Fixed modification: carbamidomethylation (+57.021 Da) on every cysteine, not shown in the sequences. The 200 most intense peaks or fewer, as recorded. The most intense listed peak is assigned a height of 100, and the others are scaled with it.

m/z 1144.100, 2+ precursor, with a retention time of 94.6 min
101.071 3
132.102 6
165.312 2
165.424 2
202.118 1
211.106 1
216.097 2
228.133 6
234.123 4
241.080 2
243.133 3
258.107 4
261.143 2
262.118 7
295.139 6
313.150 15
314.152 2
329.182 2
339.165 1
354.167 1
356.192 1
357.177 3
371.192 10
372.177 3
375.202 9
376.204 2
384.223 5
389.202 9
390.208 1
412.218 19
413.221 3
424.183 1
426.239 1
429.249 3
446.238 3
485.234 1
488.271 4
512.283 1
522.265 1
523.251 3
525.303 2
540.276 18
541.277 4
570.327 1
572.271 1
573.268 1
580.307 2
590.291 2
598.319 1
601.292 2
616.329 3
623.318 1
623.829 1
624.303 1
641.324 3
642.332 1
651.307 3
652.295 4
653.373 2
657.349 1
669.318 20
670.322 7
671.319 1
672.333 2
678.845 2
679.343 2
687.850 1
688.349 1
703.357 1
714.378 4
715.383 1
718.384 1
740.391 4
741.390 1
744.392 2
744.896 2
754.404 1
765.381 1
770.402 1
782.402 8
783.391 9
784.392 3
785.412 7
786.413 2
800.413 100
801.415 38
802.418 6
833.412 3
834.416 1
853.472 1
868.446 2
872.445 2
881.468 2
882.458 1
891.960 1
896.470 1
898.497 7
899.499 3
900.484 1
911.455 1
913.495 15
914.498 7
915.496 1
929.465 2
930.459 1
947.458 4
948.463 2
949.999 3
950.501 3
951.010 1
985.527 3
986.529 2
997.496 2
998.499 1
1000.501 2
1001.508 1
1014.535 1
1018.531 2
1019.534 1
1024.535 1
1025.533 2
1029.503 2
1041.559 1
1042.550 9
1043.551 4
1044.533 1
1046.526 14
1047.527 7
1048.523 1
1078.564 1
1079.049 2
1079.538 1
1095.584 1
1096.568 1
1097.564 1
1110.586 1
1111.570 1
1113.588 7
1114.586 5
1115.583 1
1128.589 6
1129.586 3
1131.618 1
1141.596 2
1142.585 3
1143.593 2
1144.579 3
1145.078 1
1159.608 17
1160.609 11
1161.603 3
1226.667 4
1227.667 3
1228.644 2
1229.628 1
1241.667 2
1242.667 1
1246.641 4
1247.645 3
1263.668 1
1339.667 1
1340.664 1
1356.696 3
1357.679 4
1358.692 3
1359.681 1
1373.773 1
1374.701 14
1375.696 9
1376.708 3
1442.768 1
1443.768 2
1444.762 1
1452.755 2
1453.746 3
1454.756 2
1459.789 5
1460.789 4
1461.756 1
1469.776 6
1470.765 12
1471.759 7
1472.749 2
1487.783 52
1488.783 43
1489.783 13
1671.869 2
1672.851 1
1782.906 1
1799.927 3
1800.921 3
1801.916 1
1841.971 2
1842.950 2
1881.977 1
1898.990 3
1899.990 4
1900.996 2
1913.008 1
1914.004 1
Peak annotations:
  800.413 y7
  1487.783 b14
  1488.783 b14 isotope
  801.415 y7 isotope
  669.318 int PSQVQE
  412.218 int PSQV
  540.276 int PSQVQ
  1159.608 b11
  313.150 int PSQ
  913.495 y8
  1374.701 b13
  1046.526 b10
  1489.783 b14 2nd isotope
  1470.765 b14-NH3
  1160.609 b11 isotope
  371.192 y3-H2O
  375.202 b3
  1375.696 b13 isotope
  389.202 y3
  783.391 y7-NH3
  782.402 y7-H2O
  1047.527 b10 isotope
  1471.759 b14-NH3 isotope
  670.322 int PSQVQE isotope
  914.498 y8 isotope
  262.118 b2
  228.133 int QV
  1469.776 b14-H2O
  295.139 int PSQ-H2O
  802.418 y7 2nd isotope
  132.102 y1
  1128.589 y10
  1459.789 a14
  234.123 a2
  541.277 int PSQVQ isotope
  1357.679 b13-NH3
  1899.990 b18 isotope
  1460.789 a14 isotope
  258.107 int QE
  1246.641 b12
  488.271 y4
  947.458 b9
  413.221 int PSQV isotope
  372.177 y3-NH3
  833.412 b8
  1898.990 b18
  357.177 int VQE
  101.071 imm. Q
  1129.586 y10 isotope
  950.501 b18++ isotope
  784.392 y7-NH3 isotope
  1356.696 b13-H2O
  616.329 y5
  446.238 b4
  1376.708 b13 2nd isotope
  243.133 y2-H2O
  1800.921 b17 isotope
  1161.603 b11 2nd isotope
  1358.692 b13-NH3 isotope
  1799.927 b17
  949.999 b18++
  1247.645 b12 isotope
  1241.667 y11
  744.392 b14++
  314.152 int PSQ isotope
  948.463 b9 isotope
  1841.971 y17
  1018.531 a10
  216.097 int SQ
  679.343 b13-NH3++
  261.143 y2
  678.845 b13-H2O++
  744.896 b14++ isotope
  329.182 int ISQ
  590.291 b6
  376.204 b3 isotope
  1671.869 b16
  1029.503 b10-NH3
  1141.596 b11-H2O
  1900.996 b18 2nd isotope
  580.307 b11++
  1242.667 y11 isotope
  687.850 b13++
  688.349 b13++ isotope
  1041.559 y9
  1024.535 y9-NH3
  390.208 y3 isotope
  1110.586 y10-H2O
  834.416 b8 isotope
  1048.523 b10 2nd isotope
  339.165 int VQE-H2O
  1131.618 a11
  1914.004 y18 isotope
  703.357 y6
  1019.534 a10 isotope
  1111.570 y10-NH3
  598.319 y5-H2O
  1782.906 b17-NH3
  718.384 b7
  891.960 b17-NH3++
  1801.916 b17 2nd isotope
  356.192 int QVQ
  896.470 y8-NH3
  915.496 y8 2nd isotope
  485.234 int QVQE
  1913.008 y18
  1881.977 b18-NH3
  671.319 int PSQVQE 2nd isotope
  623.829 b12++
  951.010 b18++ 2nd isotope
Proposed peptide: NFLAGSKDNVISQIPSQVQEL, probability 99%
Modified residues: none
Calculated monoisotopic mass: 2286.1856 Da
Explained intensity: 79%
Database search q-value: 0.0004
Neutral mass: 2286.185 Da

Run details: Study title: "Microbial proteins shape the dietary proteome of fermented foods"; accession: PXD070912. Experimental condition: material: tempeh; extract: SDS lysate, S-Trap tryptic peptides. Proteins were digested with trypsin. These are HCD spectra acquired on Orbitrap Exploris 480.